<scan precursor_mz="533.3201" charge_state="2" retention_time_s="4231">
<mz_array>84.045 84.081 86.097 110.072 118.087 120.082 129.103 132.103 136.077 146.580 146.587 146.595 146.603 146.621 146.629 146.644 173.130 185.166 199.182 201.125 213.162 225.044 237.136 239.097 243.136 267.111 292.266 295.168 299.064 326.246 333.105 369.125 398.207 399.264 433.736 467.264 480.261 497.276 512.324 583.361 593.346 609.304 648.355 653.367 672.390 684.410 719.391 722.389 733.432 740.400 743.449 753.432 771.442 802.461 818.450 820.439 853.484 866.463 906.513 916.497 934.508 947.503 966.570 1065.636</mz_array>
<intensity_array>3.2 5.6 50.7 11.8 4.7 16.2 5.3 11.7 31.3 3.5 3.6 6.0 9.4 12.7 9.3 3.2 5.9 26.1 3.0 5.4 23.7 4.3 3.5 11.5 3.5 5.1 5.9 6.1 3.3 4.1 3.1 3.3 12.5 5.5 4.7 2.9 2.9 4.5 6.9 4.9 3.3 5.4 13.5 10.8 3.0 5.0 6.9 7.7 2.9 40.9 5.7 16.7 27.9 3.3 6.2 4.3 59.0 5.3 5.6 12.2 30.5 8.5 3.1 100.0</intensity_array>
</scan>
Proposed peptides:
#1 VLISGVVHEI 0.99
Modified residues: none
Chemical formula: C49H84N12O14
Mass error: +2.5 ppm
Cleavages seen: 7 of 9
Organism: Homo sapiens
Stretches of unproven order: G5-V6, H8-E9
Peak annotations:
84.045 imm. E-H2O
86.097 imm. L/I
110.072 imm. H
132.103 y1
185.166 a2
213.162 b2
243.136 y2-H2O
326.246 b3
398.207 y3
497.276 y4
653.367 y6
722.389 y7-H2O
740.400 y7
853.484 y8
966.570 y9
1065.636 precursor
Apparently also in the isolation window: RLLEATSYL (2+), giving y2 295.168, b4 512.324, b5 583.361, b6 684.410, b7 771.442, b8 934.508

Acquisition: Organism(s): Homo sapiens. Conditions of this sample: run type: fraction series; strain: SK-N-MC expressing HLA-A*02:01; material: cells; health: Ewing sarcoma; treatment: untreated; extract: HLA class I peptides (bb7.2 immunoprecipitation); fraction: 5. Protease: none. The experiment used Orbitrap Fusion as its mass spectrometer.